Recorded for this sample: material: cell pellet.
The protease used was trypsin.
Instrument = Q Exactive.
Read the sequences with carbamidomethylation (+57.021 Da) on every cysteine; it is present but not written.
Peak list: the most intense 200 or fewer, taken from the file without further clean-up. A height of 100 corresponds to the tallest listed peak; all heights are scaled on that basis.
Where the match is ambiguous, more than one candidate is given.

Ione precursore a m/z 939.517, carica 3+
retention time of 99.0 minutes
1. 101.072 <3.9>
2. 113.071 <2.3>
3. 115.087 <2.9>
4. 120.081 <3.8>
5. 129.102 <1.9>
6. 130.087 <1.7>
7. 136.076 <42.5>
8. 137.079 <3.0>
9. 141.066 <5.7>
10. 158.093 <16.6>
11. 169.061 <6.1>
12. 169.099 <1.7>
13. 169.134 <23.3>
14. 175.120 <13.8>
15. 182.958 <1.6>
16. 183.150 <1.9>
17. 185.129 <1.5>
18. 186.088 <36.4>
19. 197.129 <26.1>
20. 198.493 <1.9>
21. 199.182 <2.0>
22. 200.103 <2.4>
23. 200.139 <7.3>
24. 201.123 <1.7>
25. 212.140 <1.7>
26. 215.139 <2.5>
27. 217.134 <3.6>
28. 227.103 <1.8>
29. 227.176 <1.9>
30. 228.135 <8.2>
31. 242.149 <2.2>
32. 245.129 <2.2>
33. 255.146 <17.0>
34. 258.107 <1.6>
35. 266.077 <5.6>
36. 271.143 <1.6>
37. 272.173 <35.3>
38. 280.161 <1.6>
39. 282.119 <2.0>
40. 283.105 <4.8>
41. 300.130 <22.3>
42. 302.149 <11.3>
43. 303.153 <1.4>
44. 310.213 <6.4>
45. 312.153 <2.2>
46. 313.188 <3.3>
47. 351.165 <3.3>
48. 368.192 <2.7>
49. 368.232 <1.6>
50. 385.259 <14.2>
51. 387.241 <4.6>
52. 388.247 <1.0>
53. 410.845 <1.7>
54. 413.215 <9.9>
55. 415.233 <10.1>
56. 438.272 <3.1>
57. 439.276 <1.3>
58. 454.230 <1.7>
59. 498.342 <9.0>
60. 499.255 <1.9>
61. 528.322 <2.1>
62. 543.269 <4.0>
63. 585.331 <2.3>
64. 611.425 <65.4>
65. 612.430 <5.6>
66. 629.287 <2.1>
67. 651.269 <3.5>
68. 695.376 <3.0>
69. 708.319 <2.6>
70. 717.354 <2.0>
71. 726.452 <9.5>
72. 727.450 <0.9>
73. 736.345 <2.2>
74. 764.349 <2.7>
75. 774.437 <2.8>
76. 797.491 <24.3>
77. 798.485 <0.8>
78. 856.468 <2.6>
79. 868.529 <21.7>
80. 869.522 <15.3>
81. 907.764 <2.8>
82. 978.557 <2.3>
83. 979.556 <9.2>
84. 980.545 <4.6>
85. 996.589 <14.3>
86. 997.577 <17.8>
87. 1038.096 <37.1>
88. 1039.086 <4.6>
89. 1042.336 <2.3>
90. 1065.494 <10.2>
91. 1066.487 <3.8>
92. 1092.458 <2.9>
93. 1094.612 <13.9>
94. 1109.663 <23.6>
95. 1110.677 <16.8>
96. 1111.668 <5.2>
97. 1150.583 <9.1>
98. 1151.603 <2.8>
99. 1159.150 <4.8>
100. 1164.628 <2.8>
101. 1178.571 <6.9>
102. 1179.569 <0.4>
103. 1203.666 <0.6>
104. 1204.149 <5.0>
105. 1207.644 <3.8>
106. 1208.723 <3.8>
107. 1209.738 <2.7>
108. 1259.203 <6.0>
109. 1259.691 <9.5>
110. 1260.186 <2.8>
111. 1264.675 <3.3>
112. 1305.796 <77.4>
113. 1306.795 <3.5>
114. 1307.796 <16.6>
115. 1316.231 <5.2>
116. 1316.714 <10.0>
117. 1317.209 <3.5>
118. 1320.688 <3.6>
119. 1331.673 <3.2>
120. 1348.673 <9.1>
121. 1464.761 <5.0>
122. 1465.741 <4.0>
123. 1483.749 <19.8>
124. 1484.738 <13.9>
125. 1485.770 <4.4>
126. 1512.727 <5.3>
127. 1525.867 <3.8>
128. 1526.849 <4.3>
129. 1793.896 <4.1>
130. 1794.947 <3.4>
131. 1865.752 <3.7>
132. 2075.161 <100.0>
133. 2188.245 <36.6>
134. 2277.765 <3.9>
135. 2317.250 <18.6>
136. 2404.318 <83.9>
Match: unknown